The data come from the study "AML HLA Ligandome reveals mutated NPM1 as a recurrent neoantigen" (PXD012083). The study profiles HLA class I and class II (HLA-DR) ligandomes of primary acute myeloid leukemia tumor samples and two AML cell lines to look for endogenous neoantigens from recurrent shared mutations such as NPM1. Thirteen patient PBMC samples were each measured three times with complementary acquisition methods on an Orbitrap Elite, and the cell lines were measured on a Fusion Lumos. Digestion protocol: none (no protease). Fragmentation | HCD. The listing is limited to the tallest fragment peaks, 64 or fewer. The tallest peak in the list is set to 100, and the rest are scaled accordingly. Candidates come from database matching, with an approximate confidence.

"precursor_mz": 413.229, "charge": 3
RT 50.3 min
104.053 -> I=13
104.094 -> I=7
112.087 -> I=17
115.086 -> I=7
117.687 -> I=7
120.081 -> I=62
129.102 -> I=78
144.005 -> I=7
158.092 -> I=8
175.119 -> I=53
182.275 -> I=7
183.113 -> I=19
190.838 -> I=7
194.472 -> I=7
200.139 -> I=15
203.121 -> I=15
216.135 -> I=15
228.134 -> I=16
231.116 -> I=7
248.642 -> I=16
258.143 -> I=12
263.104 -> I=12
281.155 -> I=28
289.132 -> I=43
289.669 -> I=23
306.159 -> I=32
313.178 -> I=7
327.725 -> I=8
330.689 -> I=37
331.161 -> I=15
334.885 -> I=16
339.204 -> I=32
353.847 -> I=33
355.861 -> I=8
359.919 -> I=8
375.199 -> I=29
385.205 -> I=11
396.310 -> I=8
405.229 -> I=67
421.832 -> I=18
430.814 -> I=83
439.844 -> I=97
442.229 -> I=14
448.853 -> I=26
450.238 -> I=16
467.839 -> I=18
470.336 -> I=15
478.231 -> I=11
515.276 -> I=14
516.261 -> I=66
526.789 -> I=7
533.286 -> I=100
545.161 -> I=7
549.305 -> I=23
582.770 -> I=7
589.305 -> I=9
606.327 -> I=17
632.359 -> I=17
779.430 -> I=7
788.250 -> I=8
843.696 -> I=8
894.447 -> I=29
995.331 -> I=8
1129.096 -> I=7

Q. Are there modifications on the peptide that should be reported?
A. No reportable modification.

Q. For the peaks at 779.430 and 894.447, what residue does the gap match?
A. The match is aspartate (D): gap 115.017, residue mass 115.027.

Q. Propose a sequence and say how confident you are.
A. KSKDFVQVMR
Probability correct: 0.99

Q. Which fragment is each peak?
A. 104.053 = imm. M, 112.087 = imm. R-NH3, 120.081 = imm. F, 158.092 = y1-NH3, 175.119 = y1, 203.121 = y3++, 216.135 = b2, 289.132 = y2-NH3, 306.159 = y2, 331.161 = int(SKD), 405.229 = y3, 442.229 = b4-NH3, 478.231 = int(SKDF), 515.276 = y4-H2O, 516.261 = y4-NH3, 533.286 = y4, 589.305 = b5-NH3, 606.327 = b5, 632.359 = y5, 779.430 = y6, 894.447 = y7

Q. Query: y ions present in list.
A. y1, y2, y3, y4, y5, y6 and y7.

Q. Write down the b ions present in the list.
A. b2 and b5.